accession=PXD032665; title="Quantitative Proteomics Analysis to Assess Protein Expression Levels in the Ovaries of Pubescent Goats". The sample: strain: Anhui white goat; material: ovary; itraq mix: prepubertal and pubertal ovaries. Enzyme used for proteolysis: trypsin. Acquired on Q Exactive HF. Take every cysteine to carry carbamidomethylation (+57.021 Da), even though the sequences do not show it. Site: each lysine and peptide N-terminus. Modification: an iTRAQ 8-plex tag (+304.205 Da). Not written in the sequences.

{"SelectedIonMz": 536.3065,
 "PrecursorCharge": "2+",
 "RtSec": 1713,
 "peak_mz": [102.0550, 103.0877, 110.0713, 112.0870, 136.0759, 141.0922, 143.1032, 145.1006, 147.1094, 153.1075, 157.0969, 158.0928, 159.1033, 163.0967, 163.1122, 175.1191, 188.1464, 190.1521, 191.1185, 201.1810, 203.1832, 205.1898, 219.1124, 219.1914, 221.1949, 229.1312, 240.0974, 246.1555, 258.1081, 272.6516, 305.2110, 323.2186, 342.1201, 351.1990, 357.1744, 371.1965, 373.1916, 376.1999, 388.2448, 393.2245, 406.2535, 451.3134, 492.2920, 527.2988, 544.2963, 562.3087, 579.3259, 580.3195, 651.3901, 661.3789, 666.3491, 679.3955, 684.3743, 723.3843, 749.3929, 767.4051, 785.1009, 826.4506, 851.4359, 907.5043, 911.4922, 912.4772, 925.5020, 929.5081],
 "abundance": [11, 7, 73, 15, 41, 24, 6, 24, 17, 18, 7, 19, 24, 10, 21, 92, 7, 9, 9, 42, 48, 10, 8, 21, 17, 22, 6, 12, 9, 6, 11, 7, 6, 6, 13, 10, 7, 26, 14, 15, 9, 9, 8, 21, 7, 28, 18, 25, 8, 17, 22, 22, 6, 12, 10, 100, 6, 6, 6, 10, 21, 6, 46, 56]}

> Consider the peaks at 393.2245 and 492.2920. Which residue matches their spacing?
That is a gap of 99.0675, so it matches valine (V) (residue mass 99.0684).

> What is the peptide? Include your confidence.
TSSVFAR (0.99)

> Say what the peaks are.
imm. R-NH3 112.0870; y1-NH3 158.0928; y1 175.1191; y2-NH3 229.1312; y2 246.1555; cleaved tag 305.2110; y3-NH3 376.1999; y3 393.2245; b1 406.2535; y4 492.2920; parent-H2O 2+ 527.2988; b3-H2O 562.3087; y5 579.3259; b3 580.3195; b4-H2O 661.3789; y6 666.3491; b4 679.3955; b5 826.4506

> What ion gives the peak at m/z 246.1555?
The ion y2 gives the peak at m/z 246.1555; it corresponds to the last 2 residues (AR), charge 1+.